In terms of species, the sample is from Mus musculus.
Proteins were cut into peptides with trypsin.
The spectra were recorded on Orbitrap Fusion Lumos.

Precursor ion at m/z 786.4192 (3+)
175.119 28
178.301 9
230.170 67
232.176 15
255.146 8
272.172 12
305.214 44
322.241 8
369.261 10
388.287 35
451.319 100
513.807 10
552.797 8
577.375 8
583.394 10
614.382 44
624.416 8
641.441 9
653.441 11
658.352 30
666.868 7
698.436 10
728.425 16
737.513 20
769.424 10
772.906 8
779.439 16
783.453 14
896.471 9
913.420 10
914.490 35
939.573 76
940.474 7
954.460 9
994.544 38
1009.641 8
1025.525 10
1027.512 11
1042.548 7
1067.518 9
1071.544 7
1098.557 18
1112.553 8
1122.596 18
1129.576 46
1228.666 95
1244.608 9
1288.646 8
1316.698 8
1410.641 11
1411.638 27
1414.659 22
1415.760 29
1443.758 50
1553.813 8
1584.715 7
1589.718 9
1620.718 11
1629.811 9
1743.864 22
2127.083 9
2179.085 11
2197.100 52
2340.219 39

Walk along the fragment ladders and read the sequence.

The precursor appears at m/z 786.4192 with charge 3+; its neutral mass is 2356.236 Da.

y series, reading in from the C-terminus, initial value water plus a proton (19.018):
y1 451.319: +432.301 = K(+304.21)
y2 614.382: +163.063 = Y
y3 728.425: +114.043 = N
y? 914.490: +186.065 = a gap that could be W, or A + D, or E + G
y? 1042.548: +128.058 = Q
y? 1129.576: +87.028 = S
y? 1244.608: +115.032 = D
y? 1620.718: +376.110 = residues not identified by this step
Last y ion to MH+: 736.53 = K(+304.21) with the terminal +304.21

b ions in order from the N-terminus, measured from a proton (1.007):
b1 737.513: +736.506 = K(+304.21) with the terminal +304.21
b3 939.573: +202.060 = a gap that could be A + M, or C + V, or D + S
b? 1228.666: +289.093 = a gap that could be C + W
b? 1443.758: +215.092 = a gap that could be N + T, or Q + S
b? 1629.811: +186.053 = a gap that could be A + D, or E + G
b? 1743.864: +114.053 = N
Subtract the last b ion from the whole peptide (MH+, less water): 595.37 = a gap that could be K(+304.21) + Y

Across the two ladders, b 939.573 to the complement of y 1244.608: 174.07 = possibly S + S

Partial sequence: (tmtpro)-K(tmtpro)(202.060 Da)(174.07 Da)DSQ(186.053 Da)NYK(tmtpro).

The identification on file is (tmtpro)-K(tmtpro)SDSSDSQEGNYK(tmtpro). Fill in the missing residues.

The gap of 202.060 is SD, calculated 202.059.
The gap of 174.07 is SS, calculated 174.064.
The gap of 186.053 is EG, calculated 186.064.
Total: 2356.233 Da calculated, 2356.236 Da from the precursor.

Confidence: high, 99%
Assigned peaks: 451.319 is y1 +K(tmtpro), 614.382 is y2 +Y, 728.425 is y3 +N, 914.490 is y5 +EG, 1042.548 is y6 +Q, 1129.576 is y7 +S, 1244.608 is y8 +D, 1620.718 is y12, 737.513 is b1 +(tmtpro)-K(tmtpro), 369.261 is b1++, 939.573 is b3 +SD, 513.807 is b4++ +S, 1228.666 is b6 +SD, 658.352 is b7++ +S, 1443.758 is b8 +Q, 1629.811 is b10 +EG, 1743.864 is b11 +N, 896.471 is y5-H2O, 1025.525 is y6-NH3, 1112.553 is y7-NH3, 1415.760 is a8, 305.214 is tag ion